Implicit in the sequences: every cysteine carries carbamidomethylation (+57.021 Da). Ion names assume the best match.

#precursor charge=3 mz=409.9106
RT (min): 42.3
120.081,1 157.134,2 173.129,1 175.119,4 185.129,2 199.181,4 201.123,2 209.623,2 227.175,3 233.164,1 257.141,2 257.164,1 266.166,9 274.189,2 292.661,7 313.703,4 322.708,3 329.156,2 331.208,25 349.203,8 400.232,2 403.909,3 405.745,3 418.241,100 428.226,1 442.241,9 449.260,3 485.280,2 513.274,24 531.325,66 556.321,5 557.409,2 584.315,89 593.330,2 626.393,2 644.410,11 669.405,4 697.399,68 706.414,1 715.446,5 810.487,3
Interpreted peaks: 175.119 (y1 +R) | 274.189 (y2 +V) | 331.208 (y3 +G) | 418.241 (y4 +S) | 209.623 (y4++) | 531.325 (y5 +L) | 266.166 (y5++) | 644.410 (y6 +L) | 322.708 (y6++) | 715.446 (y7 +A) | 329.156 (b3 +RGD) | 442.241 (b4 +L) | 513.274 (b5 +A) | 257.141 (b5++) | 584.315 (b6 +A) | 292.661 (b6++) | 697.399 (b7 +L) | 349.203 (b7++) | 810.487 (b8 +L) | 405.745 (b8++) | 449.260 (b9++ +S) | 257.164 (y2-NH3) | 400.232 (y4-H2O) | 626.393 (y6-H2O) | 313.703 (y6-H2O++) | 485.280 (a5) | 556.321 (a6) | 669.405 (a7) | 403.909 (precursor-H2O+++) | 157.134 (internal-LA-CO) | 173.129 (internal-LS-CO) | 185.129 (internal-LA) | 199.181 (internal-LL-CO) | 201.123 (internal-LS) | 227.175 (internal-LL)
Call: RGDLAALLSGVR [high, 99%]
Modified residues: none
Backbone bonds with an ion: 9 of 11
Stretches of unproven order: R1-D3

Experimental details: Sample conditions: run type: standard. How were the ions fragmented? By HCD. The peptides are synthetic standards.